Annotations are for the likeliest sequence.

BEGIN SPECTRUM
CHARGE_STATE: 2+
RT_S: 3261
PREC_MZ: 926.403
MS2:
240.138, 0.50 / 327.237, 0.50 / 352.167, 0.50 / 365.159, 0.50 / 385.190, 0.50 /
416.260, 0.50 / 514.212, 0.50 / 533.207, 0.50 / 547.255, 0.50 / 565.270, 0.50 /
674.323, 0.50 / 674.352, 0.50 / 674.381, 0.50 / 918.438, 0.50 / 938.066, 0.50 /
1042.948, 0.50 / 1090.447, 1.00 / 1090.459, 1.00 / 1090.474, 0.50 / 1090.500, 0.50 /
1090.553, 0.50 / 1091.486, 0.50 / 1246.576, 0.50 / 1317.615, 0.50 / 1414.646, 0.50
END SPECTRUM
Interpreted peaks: y3 416.260, y5 674.352, y9 1090.459, y11 1246.576, y12 1317.615, y13 1414.646, b8-H3PO4 565.270
Best match: GVGS[+79.9663]GPAGVGDEDEELQR (90%)
Molecular formula: C71H115N22O34P
Theoretical neutral mass: 1850.7684 Da
Explained intensity: 30%
Bond coverage: 6 of 17
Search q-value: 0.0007
Protein match: Uncharacterized protein (CHLRE_09g406416v5, A0A2K3DF93)
Residues: 131-148
Species: Chlamydomonas reinhardtii
Residues the ladder does not order: G1-G5, G8-V9, G10-D13, L16-R18

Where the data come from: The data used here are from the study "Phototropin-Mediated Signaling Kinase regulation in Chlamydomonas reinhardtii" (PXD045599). The sample was sourced from Chlamydomonas reinhardtii. The enzyme used for digestion was trypsin. MS used: TripleTOF 5600.